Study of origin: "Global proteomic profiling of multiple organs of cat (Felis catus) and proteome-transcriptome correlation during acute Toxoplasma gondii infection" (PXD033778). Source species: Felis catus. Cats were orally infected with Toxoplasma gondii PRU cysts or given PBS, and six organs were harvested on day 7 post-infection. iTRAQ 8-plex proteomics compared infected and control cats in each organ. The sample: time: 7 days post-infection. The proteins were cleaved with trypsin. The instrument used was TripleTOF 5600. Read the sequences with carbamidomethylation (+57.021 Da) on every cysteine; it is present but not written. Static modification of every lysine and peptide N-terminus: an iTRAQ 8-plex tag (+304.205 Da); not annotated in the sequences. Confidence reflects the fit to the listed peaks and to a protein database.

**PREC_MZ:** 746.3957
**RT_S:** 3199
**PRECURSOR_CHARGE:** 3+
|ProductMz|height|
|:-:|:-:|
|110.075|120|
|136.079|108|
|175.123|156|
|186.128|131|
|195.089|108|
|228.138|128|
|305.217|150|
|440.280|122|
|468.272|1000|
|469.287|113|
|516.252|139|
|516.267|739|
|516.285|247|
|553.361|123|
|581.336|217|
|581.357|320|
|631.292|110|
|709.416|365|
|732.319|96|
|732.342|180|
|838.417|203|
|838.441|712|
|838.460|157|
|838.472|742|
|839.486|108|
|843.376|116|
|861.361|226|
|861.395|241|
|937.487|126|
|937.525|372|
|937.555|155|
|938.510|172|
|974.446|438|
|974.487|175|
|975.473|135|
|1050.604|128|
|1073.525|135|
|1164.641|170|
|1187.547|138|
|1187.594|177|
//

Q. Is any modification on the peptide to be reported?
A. No, there is none to report.

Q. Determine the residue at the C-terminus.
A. It is arginine (R).

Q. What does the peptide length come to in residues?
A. Residues: 16.

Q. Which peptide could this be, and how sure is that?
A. YLQEVINVLETDGHFR
Confidence in the match: 99%

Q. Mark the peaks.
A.
y4+ 516.267
y5+ 631.292
y6+ 732.342
y7+ 861.395
y8+ 974.487
y9+ 1073.525
y10+ 1187.594
b1+ 468.272
b2+ 581.357
b3+ 709.416
b4+ 838.460
b5+ 937.525
b6+ 1050.604
b7+ 1164.641
y7-H2O+ 843.376
a1+ 440.280
a2+ 553.361
internal GH 195.089

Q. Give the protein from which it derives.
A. Nucleobindin-1 (NUCB1, A0ABI8A8I7), residues 48 to 63.

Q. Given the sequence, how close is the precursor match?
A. The error is -6.3 ppm, given a calculated m/z of 746.4004.

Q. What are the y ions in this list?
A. y4, y5, y6, y7, y8, y9 and y10.

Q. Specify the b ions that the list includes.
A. b1, b2, b3, b4, b5, b6 and b7.